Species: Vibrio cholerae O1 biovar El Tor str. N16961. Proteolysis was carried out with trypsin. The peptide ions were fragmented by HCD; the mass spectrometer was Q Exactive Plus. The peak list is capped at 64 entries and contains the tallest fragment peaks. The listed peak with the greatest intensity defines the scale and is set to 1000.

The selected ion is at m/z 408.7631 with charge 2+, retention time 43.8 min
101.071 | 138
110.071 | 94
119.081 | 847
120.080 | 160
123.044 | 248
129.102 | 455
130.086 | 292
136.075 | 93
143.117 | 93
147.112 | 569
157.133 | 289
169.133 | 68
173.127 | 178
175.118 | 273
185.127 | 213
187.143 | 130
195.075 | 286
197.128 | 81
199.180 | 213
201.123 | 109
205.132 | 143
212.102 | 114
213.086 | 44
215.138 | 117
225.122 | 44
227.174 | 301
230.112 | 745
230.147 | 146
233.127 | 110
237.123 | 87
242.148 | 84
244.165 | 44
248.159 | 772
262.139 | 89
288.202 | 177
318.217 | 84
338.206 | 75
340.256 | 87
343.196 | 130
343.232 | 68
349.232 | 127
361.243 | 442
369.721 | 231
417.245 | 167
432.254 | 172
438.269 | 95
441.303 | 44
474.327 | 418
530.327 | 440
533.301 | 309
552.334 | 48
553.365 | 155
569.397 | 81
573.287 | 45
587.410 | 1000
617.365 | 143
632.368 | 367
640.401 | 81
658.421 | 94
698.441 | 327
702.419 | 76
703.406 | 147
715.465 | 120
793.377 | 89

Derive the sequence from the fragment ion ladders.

Neutral precursor mass: 815.512 Da, from m/z 408.7631 at charge 2+.

y series, C-terminal end first, starting from the mass of water plus a proton (19.018):
y1 147.112: +128.094 = K
y2 248.159: +101.047 = T
y3 361.243: +113.084 = L/I
y4 474.327: +113.084 = L/I
y5 587.410: +113.083 = L/I
y6 715.465: +128.055 = Q
From the final y ion to the full peptide (MH+): 101.05 = T

Starting from a proton (1.007), the b series reads from the N-terminus:
b2 230.112: +229.105 = a gap that may be Q + T (this step gives no order)
b3 343.196: +113.084 = L/I

matched_peptide = TQILLTK; calculated_mass = 815.512 Da. The steps do not tell L from I, so the letters chosen there are not shown by the ladders.

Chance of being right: 0.99
Interpreted peaks:
ion	m/z
y5	587.410
y2	248.159
b2	230.112
y1	147.112
y1-H2O	129.102
y3	361.243
y4	474.327
y6-NH3	698.441
internal IL	227.174
y1-NH3	130.086
internal IL-CO	199.180
y2-H2O	230.147
Imm-Q	101.071
internal LT-CO	187.143
b3	343.196
y6-H2O^2	349.232
y6	715.465
internal LT	215.138
b2-H2O	212.102
b4-H2O	438.269
internal ILL	340.256
internal QI	242.148
internal LT-H2O	197.128
y5-H2O	569.397
y3-H2O	343.232
b5-NH3	552.334
internal ILLT	441.303
b2-NH3	213.086